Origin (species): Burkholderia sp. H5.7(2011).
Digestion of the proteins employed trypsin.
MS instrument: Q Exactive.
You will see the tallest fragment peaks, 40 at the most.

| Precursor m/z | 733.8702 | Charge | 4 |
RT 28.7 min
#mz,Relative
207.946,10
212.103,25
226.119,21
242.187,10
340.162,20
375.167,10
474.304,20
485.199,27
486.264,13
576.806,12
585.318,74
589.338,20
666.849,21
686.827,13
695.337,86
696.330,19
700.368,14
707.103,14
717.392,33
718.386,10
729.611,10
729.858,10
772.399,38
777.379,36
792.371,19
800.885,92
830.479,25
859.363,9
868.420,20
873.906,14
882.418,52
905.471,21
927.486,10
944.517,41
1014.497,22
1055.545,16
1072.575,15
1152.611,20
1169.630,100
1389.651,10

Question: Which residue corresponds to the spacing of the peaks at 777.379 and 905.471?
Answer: Taking the difference yields 128.092, in agreement with lysine (K), residue mass 128.095.

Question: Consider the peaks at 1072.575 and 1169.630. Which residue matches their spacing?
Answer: The difference is 97.055, which corresponds to proline (P), residue mass 97.053.

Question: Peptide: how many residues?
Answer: 26 residues long.

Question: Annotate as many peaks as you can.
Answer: 474.304 y4 | 717.392 y6 +QD | 830.479 y7 +L | 944.517 y8 +N | 1072.575 y9 +Q | 1169.630 y10 +P | 585.318 y10²⁺ | 666.849 y11²⁺ +Y | 772.399 y13²⁺ +PN | 1014.497 y18²⁺ | 242.187 b2 +KL | 777.379 b7 | 905.471 b8 +K | 695.337 b13²⁺ | 800.885 b15²⁺ +PN | 882.418 b16²⁺ +Y | 700.368 y6-NH3 | 927.486 y8-NH3 | 1055.545 y9-NH3 | 1152.611 y10-NH3 | 576.806 y10-NH3²⁺ | 686.827 b13-NH3²⁺ | 792.371 b15-NH3²⁺ | 873.906 b16-NH3²⁺ | 729.611 precursor-NH3⁴⁺ | 212.103 PN internal | 226.119 PQ internal | 340.162 PQN internal | 375.167 PNY internal | 485.199 PSAND internal | 696.330 PQNLQD internal | 729.858 precursor-NH3⁴⁺ M+1

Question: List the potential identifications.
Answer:
  KLEDAGYKPSANDPNYPQNLQDAQKK - 99%

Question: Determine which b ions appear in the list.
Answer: b2, b7, b8, b13, b15 and b16.